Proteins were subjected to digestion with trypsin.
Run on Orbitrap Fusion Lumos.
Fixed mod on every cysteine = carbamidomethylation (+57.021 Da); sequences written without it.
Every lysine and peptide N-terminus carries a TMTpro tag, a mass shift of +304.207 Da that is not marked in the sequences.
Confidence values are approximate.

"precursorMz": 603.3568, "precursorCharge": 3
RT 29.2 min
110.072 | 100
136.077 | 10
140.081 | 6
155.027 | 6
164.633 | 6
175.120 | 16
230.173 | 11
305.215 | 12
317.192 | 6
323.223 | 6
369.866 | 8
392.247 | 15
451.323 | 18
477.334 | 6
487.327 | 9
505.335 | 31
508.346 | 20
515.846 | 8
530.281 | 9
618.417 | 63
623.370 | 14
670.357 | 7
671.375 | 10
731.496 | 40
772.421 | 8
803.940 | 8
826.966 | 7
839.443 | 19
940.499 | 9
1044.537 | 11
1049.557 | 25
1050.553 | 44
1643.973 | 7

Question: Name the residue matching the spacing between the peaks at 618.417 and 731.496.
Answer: The residue mass of leucine or isoleucine (L/I) is 113.084, which matches the gap of 113.079.

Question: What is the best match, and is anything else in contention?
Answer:
1. SIIIHTSEDGK (0.99)

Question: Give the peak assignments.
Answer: 451.323 is y1, 508.346 is y2, 623.370 is y3, 839.443 is y5, 940.499 is y6, 392.247 is b1, 505.335 is b2, 618.417 is b3, 731.496 is b4, 530.281 is y7-H2O++, 487.327 is b2-H2O, 670.357 is b10-H2O++, 477.334 is a2, 110.072 is Imm-H, 305.215 is cleaved tag

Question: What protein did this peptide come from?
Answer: Cannabinoid receptor 1 (Cnr1, P47746), residues 317 to 327.

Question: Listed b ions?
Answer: b1, b2, b3 and b4.